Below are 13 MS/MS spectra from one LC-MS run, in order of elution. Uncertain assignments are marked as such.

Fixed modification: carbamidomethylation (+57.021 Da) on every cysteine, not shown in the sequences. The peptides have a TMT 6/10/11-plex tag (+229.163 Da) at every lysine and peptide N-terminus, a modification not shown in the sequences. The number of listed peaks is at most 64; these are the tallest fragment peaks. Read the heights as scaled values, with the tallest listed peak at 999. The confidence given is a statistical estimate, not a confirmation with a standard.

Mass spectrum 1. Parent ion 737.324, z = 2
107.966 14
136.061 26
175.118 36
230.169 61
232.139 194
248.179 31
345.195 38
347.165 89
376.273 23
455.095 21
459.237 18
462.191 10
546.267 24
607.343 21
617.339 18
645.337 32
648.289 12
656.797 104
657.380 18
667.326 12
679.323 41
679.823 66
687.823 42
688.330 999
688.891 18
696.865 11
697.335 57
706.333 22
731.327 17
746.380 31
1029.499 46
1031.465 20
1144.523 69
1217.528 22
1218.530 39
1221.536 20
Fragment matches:
mz,ion
175.118,y1 +R
232.139,y2 +G
347.165,y3 +D
462.191,y4 +D
345.195,b1 +D
459.237,b2 +N
546.267,b3 +S
645.337,b4 +V
746.380,b5 +T
731.327,y7-H3PO4
1031.465,y10-H3PO4
1029.499,b8-H3PO4
1144.523,b9-H3PO4
617.339,a4
688.330,p-H3PO4²⁺
230.169,whole tag
ID: DNSVTVS(+79.97)DDGR, 0.50; else DNSVT(+79.97)VSDDGR, 0.50
The fragments leave the site open.
Neutral mass: 1472.633 Da

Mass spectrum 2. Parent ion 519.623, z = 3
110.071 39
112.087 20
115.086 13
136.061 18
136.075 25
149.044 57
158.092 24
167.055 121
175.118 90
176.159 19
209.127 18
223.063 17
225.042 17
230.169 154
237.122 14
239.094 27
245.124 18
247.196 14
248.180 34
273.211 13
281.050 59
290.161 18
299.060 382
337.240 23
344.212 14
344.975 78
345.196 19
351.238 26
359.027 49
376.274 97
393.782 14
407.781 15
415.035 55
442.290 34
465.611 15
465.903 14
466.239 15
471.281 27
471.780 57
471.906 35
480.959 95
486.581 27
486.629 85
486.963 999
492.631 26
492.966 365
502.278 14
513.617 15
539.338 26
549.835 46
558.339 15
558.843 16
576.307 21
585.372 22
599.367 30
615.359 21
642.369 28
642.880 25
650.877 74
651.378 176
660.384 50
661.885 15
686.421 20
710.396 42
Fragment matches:
mz,ion
175.118,y1 +R
576.307,y6
344.212,b1 +N
351.238,b2²⁺ +K
407.781,b3²⁺ +L
158.092,y1-NH3
245.124,y2-NH3
558.339,y9-H3PO4²⁺
442.290,b4-H3PO4²⁺
549.835,b7-H3PO4²⁺
599.367,b8-H3PO4²⁺
642.880,b9-H3PO4²⁺
486.963,p-H3PO4³⁺
513.617,p-H2O³⁺
112.087,imm(R-NH3)
230.169,whole tag
558.843,y9-H3PO4²⁺ M+1
ID: NKLS(+79.97)SAGVSR, 0.95
Mods: phosphorylation on S4 | Molecular formula: C57[13C]8H116N17[15N]2O22P | Calculated monoisotopic mass: 1555.8489 Da | Backbone bonds with an ion: 5 of 9 | Neutral mass: 1555.847 Da | Order taken from the database: S5-S9

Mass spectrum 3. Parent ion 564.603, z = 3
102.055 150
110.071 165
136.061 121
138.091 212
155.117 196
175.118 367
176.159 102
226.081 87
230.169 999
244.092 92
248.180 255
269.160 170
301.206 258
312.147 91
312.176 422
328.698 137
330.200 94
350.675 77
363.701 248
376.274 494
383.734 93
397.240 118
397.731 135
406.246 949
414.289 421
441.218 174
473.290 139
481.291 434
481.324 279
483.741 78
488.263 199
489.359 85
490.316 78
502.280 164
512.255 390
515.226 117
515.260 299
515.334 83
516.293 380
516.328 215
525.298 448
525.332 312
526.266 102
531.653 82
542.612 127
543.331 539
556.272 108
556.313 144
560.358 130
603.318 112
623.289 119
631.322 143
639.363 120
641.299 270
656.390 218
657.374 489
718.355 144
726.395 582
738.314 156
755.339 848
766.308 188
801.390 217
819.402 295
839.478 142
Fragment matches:
mz,ion
175.118,y1 +R
312.176,y2 +H
441.218,y3 +E
512.255,y4 +A
641.299,y5 +E
755.339,y6 +N
301.206,b1 +A
414.289,b2 +L
543.331,b3 +E
657.374,b4 +N
623.289,y5-H2O
312.147,y5-H2O²⁺
738.314,y6-NH3
639.363,b4-H2O
726.395,b5-H3PO4
839.478,b6-H3PO4
515.334,a3
102.055,imm(E)
110.071,imm(H)
230.169,whole tag
ID: ALENS(+79.97)INEAEHR, 0.99
Mods: phosphorylation on S5 | Molecular formula: C64[13C]4H112N20[15N]O27P | Calculated monoisotopic mass: 1690.7879 Da | Backbone bonds with an ion: 10 of 11 | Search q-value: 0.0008 | Neutral mass: 1690.787 Da | Order taken from the database: S5-I6

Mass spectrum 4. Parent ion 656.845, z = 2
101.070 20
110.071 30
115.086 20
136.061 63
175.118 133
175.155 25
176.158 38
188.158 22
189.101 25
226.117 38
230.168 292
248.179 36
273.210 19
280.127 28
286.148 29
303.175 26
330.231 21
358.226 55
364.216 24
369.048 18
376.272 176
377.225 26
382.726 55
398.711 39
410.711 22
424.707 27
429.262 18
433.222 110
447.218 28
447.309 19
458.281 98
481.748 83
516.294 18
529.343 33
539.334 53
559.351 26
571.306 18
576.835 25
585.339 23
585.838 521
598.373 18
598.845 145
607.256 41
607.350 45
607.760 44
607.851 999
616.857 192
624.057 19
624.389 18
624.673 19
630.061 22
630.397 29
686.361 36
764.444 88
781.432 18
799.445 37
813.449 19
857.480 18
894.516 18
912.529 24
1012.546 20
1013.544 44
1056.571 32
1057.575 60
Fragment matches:
mz,ion
175.118,y1 +R
303.175,y2 +Q
529.343,y4 +LI
358.226,b1 +Q
429.262,b2 +A
516.294,b3 +S
286.148,y2-NH3
857.480,y8-H3PO4
686.361,b5-H3PO4
799.445,b6-H3PO4
912.529,b7-H3PO4
330.231,a1
607.851,p-H3PO4²⁺
101.070,imm(Q)
230.168,whole tag
ID: QASTS(+79.97)LIQR, 0.70; else QAST(+79.97)SLIQR, 0.25
The fragments leave the site open.
Neutral mass: 1311.675 Da

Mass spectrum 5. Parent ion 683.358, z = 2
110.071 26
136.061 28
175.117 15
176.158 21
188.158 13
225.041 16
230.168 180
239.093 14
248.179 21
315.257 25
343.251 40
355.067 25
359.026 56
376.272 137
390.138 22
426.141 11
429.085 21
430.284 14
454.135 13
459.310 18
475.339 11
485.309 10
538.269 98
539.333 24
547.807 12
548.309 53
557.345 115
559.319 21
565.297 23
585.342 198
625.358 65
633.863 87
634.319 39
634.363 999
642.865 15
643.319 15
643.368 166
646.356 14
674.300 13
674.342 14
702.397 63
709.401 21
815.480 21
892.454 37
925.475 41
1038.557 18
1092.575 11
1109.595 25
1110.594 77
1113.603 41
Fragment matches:
mz,ion
376.272,y1 +K
343.251,b1 +I
430.284,b2 +S
559.319,b3 +E
646.356,b4 +S
459.310,y2-H3PO4
709.401,y4-H3PO4
925.475,y6-H3PO4
892.454,b6-H3PO4
315.257,a1
634.363,p-H3PO4²⁺
674.342,p-H2O²⁺
230.168,whole tag
ID: ISESYT(+79.97)K, 0.98
Mods: phosphorylation on T6 | Molecular formula: C52[13C]8H99N10[15N]2O21P | Calculated monoisotopic mass: 1364.6994 Da | Backbone bonds with an ion: 5 of 6 | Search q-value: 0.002 | Neutral mass: 1364.701 Da | Order taken from the database: Y5-T6

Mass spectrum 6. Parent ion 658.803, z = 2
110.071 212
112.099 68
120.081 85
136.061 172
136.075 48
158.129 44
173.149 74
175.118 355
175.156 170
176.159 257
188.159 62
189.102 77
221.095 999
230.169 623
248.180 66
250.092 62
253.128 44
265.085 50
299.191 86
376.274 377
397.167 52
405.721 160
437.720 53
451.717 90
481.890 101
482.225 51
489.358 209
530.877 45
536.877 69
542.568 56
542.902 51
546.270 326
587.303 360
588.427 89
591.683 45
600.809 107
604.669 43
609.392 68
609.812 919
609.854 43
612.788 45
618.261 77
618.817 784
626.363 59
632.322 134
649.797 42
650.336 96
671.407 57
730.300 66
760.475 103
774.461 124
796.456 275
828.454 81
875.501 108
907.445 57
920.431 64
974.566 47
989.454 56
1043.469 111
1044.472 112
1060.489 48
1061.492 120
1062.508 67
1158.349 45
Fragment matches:
mz,ion
175.118,y1 +R
587.303,y5
920.431,y8 +AFD
397.167,b1 +S(+79.97)
730.300,b4 +AFD
451.717,y8-H2O²⁺
632.322,b4-H3PO4
907.445,b7-H3PO4
609.812,p-H3PO4²⁺
649.797,p-H2O²⁺
110.071,imm(H)
120.081,imm(F)
230.169,whole tag
ID: S(+79.97)AFDAGFHR, 0.99
Mods: phosphorylation on S1 | Molecular formula: C53[13C]4H83N15[15N]O18P | Calculated monoisotopic mass: 1315.5913 Da | Backbone bonds with an ion: 3 of 8 | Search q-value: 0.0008 | Neutral mass: 1315.591 Da | Order taken from the database: A2-D4, A5-H8

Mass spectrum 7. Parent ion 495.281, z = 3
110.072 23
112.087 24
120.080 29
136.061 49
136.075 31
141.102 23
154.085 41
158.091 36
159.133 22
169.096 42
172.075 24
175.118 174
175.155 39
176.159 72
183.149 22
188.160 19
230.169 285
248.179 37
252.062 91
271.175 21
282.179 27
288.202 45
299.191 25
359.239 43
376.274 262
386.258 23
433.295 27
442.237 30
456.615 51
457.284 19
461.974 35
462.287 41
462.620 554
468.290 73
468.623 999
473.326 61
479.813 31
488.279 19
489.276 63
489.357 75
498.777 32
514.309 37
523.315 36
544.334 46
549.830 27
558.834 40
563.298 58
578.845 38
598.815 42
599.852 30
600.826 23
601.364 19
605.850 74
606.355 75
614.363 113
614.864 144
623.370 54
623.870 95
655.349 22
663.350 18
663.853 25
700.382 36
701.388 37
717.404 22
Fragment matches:
mz,ion
175.118,y1 +R
288.202,y2 +L
359.239,y3 +A
488.279,y4 +E
601.364,y5 +I
479.813,y6²⁺ +K
544.334,y7²⁺ +E
442.237,b3²⁺ +S(+79.97)EK
498.777,b4²⁺ +I
563.298,b5²⁺ +E
598.815,b6²⁺ +A
158.091,y1-NH3
271.175,y2-NH3
514.309,b5-H3PO4²⁺
549.830,b6-H3PO4²⁺
462.620,p-H3PO4³⁺
489.276,p-H2O³⁺
112.087,imm(R-NH3)
230.169,whole tag
ID: S(+79.97)EKIEALR, 0.99
Mods: phosphorylation on S1 | Molecular formula: C56[13C]8H113N14[15N]2O21P | Calculated monoisotopic mass: 1482.8213 Da | Backbone bonds with an ion: 7 of 7 | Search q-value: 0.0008 | Neutral mass: 1482.821 Da | Order taken from the database: none

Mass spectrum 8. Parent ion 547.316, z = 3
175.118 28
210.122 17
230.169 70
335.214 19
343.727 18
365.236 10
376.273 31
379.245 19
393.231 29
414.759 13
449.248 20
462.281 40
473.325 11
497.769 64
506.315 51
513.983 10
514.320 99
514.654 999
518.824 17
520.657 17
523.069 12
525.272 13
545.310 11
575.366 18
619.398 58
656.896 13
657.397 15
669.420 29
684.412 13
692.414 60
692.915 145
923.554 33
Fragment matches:
mz,ion
175.118,y1 +R
343.727,y4²⁺ +PGK
379.245,y5²⁺ +A
393.231,b1 +Y
506.315,b2 +I
619.398,b3 +I
669.420,y4-NH3
335.214,y4-NH3²⁺
923.554,y7-H3PO4
462.281,y7-H3PO4²⁺
518.824,y8-H3PO4²⁺
575.366,y9-H3PO4²⁺
365.236,a1
514.654,p-H3PO4³⁺
230.169,whole tag
ID: YIIPS(+79.97)APGKR, 0.99
Mods: phosphorylation on S5 | Molecular formula: C67[13C]8H125N16[15N]2O20P | Calculated monoisotopic mass: 1638.9264 Da | Backbone bonds with an ion: 6 of 9 | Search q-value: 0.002 | Neutral mass: 1638.926 Da | Order taken from the database: P4-S5, P7-K9

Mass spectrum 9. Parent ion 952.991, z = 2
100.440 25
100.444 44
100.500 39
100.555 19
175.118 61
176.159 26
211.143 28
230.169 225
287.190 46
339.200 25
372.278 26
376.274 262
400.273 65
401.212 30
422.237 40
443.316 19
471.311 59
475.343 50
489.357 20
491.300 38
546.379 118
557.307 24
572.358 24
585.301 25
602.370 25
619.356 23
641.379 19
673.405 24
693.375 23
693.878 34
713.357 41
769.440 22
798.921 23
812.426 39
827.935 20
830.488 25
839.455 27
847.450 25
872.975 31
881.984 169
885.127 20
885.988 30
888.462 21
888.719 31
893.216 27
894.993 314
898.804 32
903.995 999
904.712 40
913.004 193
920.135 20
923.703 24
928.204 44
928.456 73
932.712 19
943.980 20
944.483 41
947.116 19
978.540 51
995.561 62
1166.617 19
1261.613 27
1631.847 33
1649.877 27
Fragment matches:
mz,ion
376.274,y1 +K
475.343,y2 +V
546.379,y3 +A
1166.617,y8
287.190,b1 +G
400.273,b2 +I
471.311,b3 +A
572.358,b4 +T
641.379,b5-H3PO4
769.440,b6-H3PO4
1261.613,b10-H3PO4
372.278,a2
443.316,a3
903.995,p-H3PO4²⁺
943.980,p-H2O²⁺
944.483,p-NH3²⁺
230.169,whole tag
ID: GIATS(+79.97)QETFDAVK, 0.90; else GIATSQET(+79.97)FDAVK, 0.05
The fragments leave the site open.
Mods: phosphorylation on S5 | Molecular formula: C75[13C]8H136N17[15N]2O29P | Calculated monoisotopic mass: 1903.9698 Da | Backbone bonds with an ion: 8 of 12 | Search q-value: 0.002 | Neutral mass: 1903.967 Da | Order taken from the database: Q6-D10

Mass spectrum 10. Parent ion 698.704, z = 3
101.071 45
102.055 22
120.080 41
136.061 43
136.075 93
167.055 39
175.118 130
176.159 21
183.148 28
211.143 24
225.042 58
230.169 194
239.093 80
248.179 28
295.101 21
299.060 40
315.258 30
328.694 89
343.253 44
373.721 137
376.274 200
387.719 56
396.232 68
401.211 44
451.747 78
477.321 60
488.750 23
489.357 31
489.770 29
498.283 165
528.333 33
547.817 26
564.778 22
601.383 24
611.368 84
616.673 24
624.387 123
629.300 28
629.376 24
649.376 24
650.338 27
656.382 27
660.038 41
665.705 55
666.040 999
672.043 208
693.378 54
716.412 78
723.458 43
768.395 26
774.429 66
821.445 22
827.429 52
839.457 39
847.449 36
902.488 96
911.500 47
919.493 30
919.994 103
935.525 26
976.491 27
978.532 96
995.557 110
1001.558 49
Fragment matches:
mz,ion
175.118,y1 +R
401.211,y3 +PE
656.382,y5 +VR
328.694,y5²⁺
995.557,y8 +PIE
498.283,y8²⁺
547.817,y9²⁺ +V
693.378,y11²⁺ +YQ
343.253,b1 +I
528.333,b4 +GGA
847.449,b13²⁺
768.395,y6-NH3
978.532,y8-NH3
489.770,y8-NH3²⁺
827.429,y15-H3PO4²⁺
611.368,b5-H3PO4
774.429,b6-H3PO4
902.488,b7-H3PO4
1001.558,b8-H3PO4
911.500,b15-H3PO4²⁺
315.258,a1
666.040,p-H3PO4³⁺
183.148,int PI-CO
211.143,int PI
101.071,imm(Q)
102.055,imm(E)
136.075,imm(Y)
230.169,whole tag
ID: IGGAT(+79.97)YQVPIEVRPER, 0.99
Mods: phosphorylation on T5 | Molecular formula: C87[13C]4H150N24[15N]O29P | Calculated monoisotopic mass: 2093.0873 Da | Backbone bonds with an ion: 8 of 15 | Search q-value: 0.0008 | Neutral mass: 2093.090 Da | Order taken from the database: G2-A4, Y6-Q7, P9-E11, V12-R13, P14-E15

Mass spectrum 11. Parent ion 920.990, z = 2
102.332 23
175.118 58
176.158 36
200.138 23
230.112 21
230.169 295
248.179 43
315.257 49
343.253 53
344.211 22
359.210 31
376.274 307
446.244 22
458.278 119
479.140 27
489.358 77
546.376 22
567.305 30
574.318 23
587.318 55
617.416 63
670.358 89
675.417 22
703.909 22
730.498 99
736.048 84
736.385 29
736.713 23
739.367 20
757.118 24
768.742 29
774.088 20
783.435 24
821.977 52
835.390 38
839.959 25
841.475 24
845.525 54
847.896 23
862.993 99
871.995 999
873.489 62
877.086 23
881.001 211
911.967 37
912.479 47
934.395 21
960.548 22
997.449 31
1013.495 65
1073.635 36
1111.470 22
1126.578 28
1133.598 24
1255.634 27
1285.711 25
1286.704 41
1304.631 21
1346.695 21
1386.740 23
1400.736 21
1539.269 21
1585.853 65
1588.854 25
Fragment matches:
mz,ion
376.274,y1 +K
489.358,y2 +I
617.416,y3 +Q
730.498,y4 +L
845.525,y5 +D
960.548,y6 +D
1073.635,y7 +L
343.253,b1 +I
458.278,b2 +D
587.318,b3 +E
1111.470,b7
1285.711,y9-H3PO4
1400.736,y10-H3PO4
670.358,b4-H3PO4
783.435,b5-H3PO4
1013.495,b7-H3PO4
1126.578,b8-H3PO4
315.257,a1
871.995,p-H3PO4²⁺
912.479,p-NH3²⁺
230.169,whole tag
ID: IDET(+79.97)LDDLQIK, 0.99
Mods: phosphorylation on T4 | Molecular formula: C72[13C]8H136N15[15N]2O29P | Calculated monoisotopic mass: 1839.9637 Da | Backbone bonds with an ion: 10 of 10 | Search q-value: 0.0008 | Neutral mass: 1839.965 Da | Order taken from the database: none

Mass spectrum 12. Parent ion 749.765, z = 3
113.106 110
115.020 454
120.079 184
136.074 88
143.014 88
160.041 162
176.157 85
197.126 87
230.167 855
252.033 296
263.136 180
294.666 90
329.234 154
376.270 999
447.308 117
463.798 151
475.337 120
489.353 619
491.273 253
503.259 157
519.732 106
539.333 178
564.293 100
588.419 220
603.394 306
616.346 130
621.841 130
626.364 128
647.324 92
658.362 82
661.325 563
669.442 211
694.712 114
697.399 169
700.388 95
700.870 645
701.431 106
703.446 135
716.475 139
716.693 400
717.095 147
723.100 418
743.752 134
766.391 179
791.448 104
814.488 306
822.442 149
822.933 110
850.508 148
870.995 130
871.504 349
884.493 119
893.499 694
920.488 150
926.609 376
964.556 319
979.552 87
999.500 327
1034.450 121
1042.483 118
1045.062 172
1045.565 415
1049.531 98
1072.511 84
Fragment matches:
mz,ion
376.270,y1 +K
475.337,y2 +V
603.394,y4 +GA
716.475,y5 +I
926.609,y7 +PL
661.325,b6²⁺
766.391,b8²⁺ +PL
822.933,b9²⁺ +I
717.095,p-H3PO4³⁺
743.752,p-H2O³⁺
120.079,imm(F)
136.074,imm(Y)
230.167,whole tag
ID: YQES(+79.97)FKPLIGAVK, 0.45; else Y(+79.97)QESFKPLIGAVK, 0.40
The fragments leave the site open.
Neutral mass: 2246.273 Da

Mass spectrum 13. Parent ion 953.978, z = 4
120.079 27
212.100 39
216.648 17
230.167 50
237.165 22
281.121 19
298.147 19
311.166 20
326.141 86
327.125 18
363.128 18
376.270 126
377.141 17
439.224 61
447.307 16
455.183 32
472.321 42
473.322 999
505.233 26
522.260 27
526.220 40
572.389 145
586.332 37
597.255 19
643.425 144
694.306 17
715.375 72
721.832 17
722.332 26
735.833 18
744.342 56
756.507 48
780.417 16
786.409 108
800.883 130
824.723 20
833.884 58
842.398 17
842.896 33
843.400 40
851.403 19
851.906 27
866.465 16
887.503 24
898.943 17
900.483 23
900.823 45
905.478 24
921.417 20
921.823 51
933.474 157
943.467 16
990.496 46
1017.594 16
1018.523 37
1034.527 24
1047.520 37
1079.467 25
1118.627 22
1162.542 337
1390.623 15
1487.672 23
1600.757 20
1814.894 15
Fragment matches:
mz,ion
376.270,y1 +K
473.322,y2 +P
237.165,y2²⁺
572.389,y3 +V
643.425,y4 +A
756.507,y5 +L
1118.627,y8 +TNM(+15.99)
586.332,b3 +ENI
715.375,b4 +E
786.409,b5 +A
933.474,b6 +F
990.496,b7 +G
1047.520,b8 +G
1162.542,b9 +D
1487.672,b12 +PNN
1600.757,b13 +I
1814.894,b15 +TI
905.478,a6
212.100,int PN
326.141,int PNN
327.125,int DPN
363.128,int TNM(+15.99)
377.141,int FGGD
439.224,int PNNI
120.079,imm(F)
230.167,whole tag
ID: ENIEAFGGDPNNITIAGES(+79.97)AGAASVTNM(+15.99)LAVPK, 0.45; else ENIEAFGGDPNNITIAGESAGAAS(+79.97)VTNM(+15.99)LAVPK, 0.45; else ENIEAFGGDPNNIT(+79.97)IAGESAGAASVTNM(+15.99)LAVPK, 0.10
The fragments leave the site open.
Neutral mass: 3811.883 Da

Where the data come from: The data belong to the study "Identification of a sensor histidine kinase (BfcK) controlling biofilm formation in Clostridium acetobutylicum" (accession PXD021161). Organism of origin: Clostridium acetobutylicum. Conditions of this sample: medium: P2 fermentation medium. The proteins had been digested by trypsin. Peptides were fragmented with HCD and the spectra were recorded on Q Exactive.